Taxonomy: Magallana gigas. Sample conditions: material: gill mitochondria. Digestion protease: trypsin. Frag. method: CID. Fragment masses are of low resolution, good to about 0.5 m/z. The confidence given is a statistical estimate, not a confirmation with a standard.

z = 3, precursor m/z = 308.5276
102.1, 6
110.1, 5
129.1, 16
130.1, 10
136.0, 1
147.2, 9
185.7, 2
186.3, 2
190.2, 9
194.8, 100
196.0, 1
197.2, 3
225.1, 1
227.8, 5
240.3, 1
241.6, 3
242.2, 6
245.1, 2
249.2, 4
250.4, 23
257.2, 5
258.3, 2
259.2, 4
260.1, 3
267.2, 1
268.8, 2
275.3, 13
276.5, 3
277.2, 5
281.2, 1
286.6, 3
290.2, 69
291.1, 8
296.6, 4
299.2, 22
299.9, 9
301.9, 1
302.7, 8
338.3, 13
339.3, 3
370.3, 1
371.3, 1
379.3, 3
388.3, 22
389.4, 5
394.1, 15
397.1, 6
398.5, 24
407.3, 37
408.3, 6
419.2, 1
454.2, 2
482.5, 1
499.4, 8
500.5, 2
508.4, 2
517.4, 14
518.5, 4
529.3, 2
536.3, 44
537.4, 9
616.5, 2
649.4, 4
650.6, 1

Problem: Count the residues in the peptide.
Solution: 8 residues in total.

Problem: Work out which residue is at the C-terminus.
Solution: Lysine (K)

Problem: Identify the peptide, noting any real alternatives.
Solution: HGLVEIKK
Match probability: 0.99
Alternatives: -

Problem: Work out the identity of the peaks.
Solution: 129.1 y1-H2O+, 147.2 y1+, 194.8 y3++, 250.4 y4-H2O++, 259.2 y4++, 268.8 b5++, 275.3 y2+, 290.2 b3-H2O+, 388.3 y3+, 394.1 y7++, 407.3 b4+, 408.3 b4+ iso1, 499.4 y4-H2O+, 500.5 y4-H2O+ iso1, 517.4 y4+, 518.5 y4+ iso1, 536.3 b5+, 537.4 b5+ iso1, 649.4 b6+, 650.6 b6+ iso1

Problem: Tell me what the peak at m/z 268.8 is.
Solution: m/z 268.8 corresponds to b5++, i.e. the first 5 residues (HGLVE), charge 2+.

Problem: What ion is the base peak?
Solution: m/z 194.8, ion y3++, the last 3 residues (IKK), charge 2+.